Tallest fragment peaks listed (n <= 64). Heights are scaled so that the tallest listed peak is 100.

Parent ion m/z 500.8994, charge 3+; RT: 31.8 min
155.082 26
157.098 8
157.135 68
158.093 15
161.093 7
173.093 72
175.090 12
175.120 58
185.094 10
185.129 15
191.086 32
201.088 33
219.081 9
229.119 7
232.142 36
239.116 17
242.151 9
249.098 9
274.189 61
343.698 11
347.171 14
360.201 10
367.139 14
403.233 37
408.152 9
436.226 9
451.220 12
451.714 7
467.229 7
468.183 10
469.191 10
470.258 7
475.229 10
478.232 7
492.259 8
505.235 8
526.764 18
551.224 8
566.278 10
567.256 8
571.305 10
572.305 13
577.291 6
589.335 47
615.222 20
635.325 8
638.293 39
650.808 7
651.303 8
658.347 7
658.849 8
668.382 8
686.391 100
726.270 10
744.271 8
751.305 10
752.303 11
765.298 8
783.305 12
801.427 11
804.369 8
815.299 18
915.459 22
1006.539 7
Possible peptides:
1. AEM[Oxidation]THNDPSVEVR (99%)
Precursor mass error: +5.9 ppm
Cleavages seen: 9 of 12
Order not shown by the fragments: A1-E2, N6-D7, S9-V10
Matched peaks:
175.120	y1
274.189	y2
403.233	y3
589.335	y5
686.391	y6
343.698	y6²⁺
915.459	y8
526.764	y9²⁺
577.291	y10²⁺
650.808	y11²⁺
201.088	b2
815.299	b7
408.152	b7²⁺
158.093	y1-NH3
572.305	y5-NH3
668.382	y6-H2O
751.305	b7-CH4SO
173.093	a2
157.098	internal PS-CO
185.094	internal PS
229.119	internal VE
239.116	internal TH
367.139	internal HND

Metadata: Source species: Bombyx mori. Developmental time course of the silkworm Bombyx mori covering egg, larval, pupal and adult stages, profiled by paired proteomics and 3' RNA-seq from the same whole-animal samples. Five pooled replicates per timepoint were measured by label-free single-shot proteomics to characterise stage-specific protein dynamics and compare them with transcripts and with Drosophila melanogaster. Protein cleavage by trypsin. Instrument: Orbitrap Exploris 480, HCD.